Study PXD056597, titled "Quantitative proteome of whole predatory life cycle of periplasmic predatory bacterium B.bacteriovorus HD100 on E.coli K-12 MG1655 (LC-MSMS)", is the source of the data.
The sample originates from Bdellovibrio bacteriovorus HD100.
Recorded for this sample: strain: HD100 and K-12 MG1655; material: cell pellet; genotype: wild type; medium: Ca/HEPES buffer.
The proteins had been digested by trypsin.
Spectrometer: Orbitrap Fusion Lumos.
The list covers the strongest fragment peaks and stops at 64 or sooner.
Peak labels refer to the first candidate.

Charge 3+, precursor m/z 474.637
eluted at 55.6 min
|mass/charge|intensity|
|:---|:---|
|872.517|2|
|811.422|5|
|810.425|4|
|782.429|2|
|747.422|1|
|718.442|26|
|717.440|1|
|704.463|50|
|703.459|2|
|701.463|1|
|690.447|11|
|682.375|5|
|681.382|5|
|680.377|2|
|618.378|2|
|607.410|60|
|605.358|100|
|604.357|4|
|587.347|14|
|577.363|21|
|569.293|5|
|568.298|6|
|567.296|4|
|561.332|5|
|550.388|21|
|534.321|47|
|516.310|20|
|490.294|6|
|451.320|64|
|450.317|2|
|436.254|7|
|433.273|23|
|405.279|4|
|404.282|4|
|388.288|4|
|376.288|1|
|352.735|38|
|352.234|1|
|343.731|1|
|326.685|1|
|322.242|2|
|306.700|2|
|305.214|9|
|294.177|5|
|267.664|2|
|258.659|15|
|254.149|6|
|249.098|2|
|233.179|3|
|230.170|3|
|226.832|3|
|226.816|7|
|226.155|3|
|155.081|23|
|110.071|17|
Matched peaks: 451.320: y1, 550.388: y2, 607.410: y3, 704.463: y4, 352.735: y4(2+), 433.273: b1, 534.321: b2, 605.358: b3, 718.442: b4, 872.517: b6, 516.310: b2-H2O, 587.347: b3-H2O, 405.279: a1, 577.363: a3, 690.447: a4, 155.081: internal PG, 254.149: internal PGV, 305.214: tag ion
Sequence: (tmtpro)-QTAIPGVK(tmtpro), 0.99
Modified residues: a TMTpro tag on the N-terminus and a TMTpro tag on K8; Explained intensity: 78%; Cleavages seen: 7 of 7; Protein: Iron-sulfur cluster carrier protein (mrp, Q6MNU8); Residues: 10-17; Organism: Bdellovibrio bacteriovorus